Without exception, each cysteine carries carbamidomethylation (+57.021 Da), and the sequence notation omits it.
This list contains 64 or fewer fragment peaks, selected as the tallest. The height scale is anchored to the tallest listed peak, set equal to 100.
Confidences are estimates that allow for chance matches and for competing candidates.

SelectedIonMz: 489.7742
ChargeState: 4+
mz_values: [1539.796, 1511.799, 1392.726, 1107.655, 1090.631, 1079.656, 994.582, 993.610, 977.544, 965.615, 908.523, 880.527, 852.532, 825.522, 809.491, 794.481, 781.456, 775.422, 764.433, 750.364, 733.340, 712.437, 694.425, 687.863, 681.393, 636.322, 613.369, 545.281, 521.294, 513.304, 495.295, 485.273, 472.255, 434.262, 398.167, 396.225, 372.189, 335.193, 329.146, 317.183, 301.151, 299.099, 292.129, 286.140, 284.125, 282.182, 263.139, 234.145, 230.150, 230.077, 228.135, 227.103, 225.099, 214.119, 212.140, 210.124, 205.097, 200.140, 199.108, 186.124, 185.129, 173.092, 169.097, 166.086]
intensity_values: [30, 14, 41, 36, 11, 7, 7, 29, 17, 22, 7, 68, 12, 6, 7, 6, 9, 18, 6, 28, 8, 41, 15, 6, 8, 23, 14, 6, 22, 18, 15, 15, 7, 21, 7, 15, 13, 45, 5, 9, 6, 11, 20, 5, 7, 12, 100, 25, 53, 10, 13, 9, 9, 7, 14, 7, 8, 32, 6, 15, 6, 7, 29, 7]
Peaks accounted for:
  234.145 y_2
  335.193 y_3
  434.262 y_4
  521.294 y_5
  636.322 y_6
  750.364 y_7
  200.140 b_2
  372.189 b_4
  485.273 b_5
  613.369 b_6
  712.437 b_7
  809.491 b_8
  880.527 b_9
  993.610 b_10
  1107.655 b_11
  317.183 y_3-H2O
  733.340 y_7-NH3
  694.425 b_7-H2O
  1090.631 b_11-NH3
  852.532 a_9
  965.615 a_10
  1079.656 a_11
  169.097 internal PA
  185.129 internal AI
  186.124 internal KG
  212.140 internal TK-H2O
  214.119 internal NV
  228.135 internal IN
  230.077 internal ND
  230.150 internal TK
  282.182 internal PAI
  286.140 internal GDL
  301.151 internal KGD
  329.146 internal VND
  396.225 internal PAIN
  495.295 internal PAINV
Proposed peptide: AKGDLKVPAINVNDSVTKS 99%
Modifications: none
Monoisotopic mass: 1955.0688 Da
Bonds covered: 15 of 18
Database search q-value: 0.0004
Taxon: Caenorhabditis elegans
Specificity: one end was not made by the enzyme

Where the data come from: The analysed material came from Caenorhabditis elegans. Recorded for this sample: strain: syp-4::ha(ie29); gfp::cosa-1(meIs8); genotype: HA-tagged SYP-4, GFP-tagged COSA-1; material: meiotic nuclei from germline; time: young adult (48 hours after L1); medium: peptone-enriched nematode growth medium with E. coli OP50; treatment: bait: anti-HA antibody (SYP-4::HA); extract: anti-HA immunoprecipitation, in-gel digestion. Enzymatic digestion was performed using chymotrypsin.